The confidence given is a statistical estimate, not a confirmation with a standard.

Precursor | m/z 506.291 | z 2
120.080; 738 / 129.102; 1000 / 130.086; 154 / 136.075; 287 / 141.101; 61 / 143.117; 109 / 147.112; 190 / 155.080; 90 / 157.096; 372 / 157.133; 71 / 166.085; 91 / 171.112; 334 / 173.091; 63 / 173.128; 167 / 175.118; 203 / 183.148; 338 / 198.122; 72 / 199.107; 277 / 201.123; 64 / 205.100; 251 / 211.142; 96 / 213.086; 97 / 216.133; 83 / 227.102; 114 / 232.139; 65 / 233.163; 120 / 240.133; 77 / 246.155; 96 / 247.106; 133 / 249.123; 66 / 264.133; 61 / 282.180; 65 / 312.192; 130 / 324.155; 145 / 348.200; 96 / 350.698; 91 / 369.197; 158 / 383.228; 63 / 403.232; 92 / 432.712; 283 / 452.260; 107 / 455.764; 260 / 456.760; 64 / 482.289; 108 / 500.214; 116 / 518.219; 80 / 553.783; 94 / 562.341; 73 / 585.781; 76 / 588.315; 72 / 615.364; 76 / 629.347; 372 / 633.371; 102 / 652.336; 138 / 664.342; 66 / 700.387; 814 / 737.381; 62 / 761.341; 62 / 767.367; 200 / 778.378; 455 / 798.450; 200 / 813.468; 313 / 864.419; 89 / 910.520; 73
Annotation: 175.118 is y1 | 232.139 is y2 | 369.197 is y3 | 629.347 is y5 | 700.387 is y6 | 350.698 is y6(2+) | 813.468 is y7 | 910.520 is y8 | 455.764 is y8(2+) | 199.107 is b2 | 312.192 is b3 | 383.228 is b4 | 171.112 is a2 | 282.180 is int. PIA | 120.080 is imm. F
Rank 1: TPIAFLHGR [0.99]
Modifications: none; Protein: Peptidase S9 prolyl oligopeptidase catalytic domain-containing protein (dpf-4, Q19086); Protein positions: 561-569; Species: Caenorhabditis elegans; Precursor neutral mass: 1010.567 Da; Stretches of unproven order: F5-L6

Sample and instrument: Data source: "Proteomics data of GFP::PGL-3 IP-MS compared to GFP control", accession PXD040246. Sampled organism(s): Caenorhabditis elegans. Recorded for this sample: material: embryos; treatment: heat stress (26 °C); extract: GFP-Trap immunoprecipitation. The digestion used trypsin. Data were collected with HCD fragmentation on Orbitrap Exploris 480.